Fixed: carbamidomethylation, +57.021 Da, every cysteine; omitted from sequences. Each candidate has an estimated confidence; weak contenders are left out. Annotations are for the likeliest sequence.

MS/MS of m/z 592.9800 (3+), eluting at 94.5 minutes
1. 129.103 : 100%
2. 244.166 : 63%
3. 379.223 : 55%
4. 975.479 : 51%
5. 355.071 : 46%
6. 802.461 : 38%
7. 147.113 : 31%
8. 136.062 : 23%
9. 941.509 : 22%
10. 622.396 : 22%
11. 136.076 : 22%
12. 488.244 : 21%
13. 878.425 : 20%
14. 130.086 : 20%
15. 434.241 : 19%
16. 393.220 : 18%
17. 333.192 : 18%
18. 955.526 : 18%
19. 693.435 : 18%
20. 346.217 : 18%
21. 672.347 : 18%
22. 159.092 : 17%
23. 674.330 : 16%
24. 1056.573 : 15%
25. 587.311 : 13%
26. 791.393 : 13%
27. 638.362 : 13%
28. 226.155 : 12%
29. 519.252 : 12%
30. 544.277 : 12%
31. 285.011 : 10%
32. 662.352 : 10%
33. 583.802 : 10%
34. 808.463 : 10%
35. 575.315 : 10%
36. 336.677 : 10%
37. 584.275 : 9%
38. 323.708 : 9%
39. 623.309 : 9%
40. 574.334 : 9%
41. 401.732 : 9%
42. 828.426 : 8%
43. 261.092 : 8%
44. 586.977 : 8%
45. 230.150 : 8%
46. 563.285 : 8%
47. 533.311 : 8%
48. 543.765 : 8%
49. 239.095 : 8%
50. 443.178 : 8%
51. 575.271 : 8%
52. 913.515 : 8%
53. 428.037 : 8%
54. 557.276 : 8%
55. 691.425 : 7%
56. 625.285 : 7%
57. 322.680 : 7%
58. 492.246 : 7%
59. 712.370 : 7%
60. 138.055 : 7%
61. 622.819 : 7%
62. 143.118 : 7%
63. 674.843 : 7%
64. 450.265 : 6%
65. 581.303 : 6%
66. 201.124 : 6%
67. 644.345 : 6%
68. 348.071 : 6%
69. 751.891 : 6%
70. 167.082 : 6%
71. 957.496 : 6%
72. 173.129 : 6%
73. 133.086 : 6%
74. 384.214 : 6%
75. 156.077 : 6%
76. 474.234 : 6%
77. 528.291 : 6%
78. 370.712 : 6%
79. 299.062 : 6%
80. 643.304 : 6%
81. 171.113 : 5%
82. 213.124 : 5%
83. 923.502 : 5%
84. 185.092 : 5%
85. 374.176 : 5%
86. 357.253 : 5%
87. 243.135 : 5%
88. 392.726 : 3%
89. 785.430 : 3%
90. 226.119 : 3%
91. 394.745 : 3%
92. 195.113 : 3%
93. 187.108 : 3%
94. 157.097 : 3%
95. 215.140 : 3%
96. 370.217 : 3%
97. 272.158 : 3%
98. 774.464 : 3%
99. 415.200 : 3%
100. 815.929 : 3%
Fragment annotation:
129.103 → y1-H2O
130.086 → y1-NH3
147.113 → y1
159.092 → immonium W
272.158 → b4-H2O(2+)
333.192 → y2
392.726 → b6-H2O(2+)
393.220 → b6-NH3(2+)
401.732 → b6(2+)
434.241 → y3
443.178 → int. PSEE
450.265 → b7(2+)
488.244 → y8(2+)
533.311 → y4
543.765 → y9-NH3(2+)
586.977 → precursor-H2O(3+)
587.311 → precursor-NH3(3+)
622.819 → b10(2+)
644.345 → y5-H2O
662.352 → y5
672.347 → b11(2+)
774.464 → a6
785.430 → b6-NH3
791.393 → y6
802.461 → b6
815.929 → b13(2+)
878.425 → y7
975.479 → y8
Ranked matches: {"FKRELQPSEEVTWK": "90%"}
Modifications: none
Chemical formula: C81H125N21O24
Error: -1.4 ppm
Bonds covered: 8 of 13
Protein match: NADH dehydrogenase [ubiquinone] 1 beta subcomplex subunit 1 (NDUFB1, O75438)
Position in protein: 45-58
Precursor neutral mass: 1775.918 Da

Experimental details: Sample origin: Homo sapiens. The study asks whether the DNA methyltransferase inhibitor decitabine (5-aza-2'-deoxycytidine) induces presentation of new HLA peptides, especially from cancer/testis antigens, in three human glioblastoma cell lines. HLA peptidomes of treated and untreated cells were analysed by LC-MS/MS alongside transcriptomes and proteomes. Sample conditions: material: glioblastoma cell line cells. The experiment used HCD for fragmentation.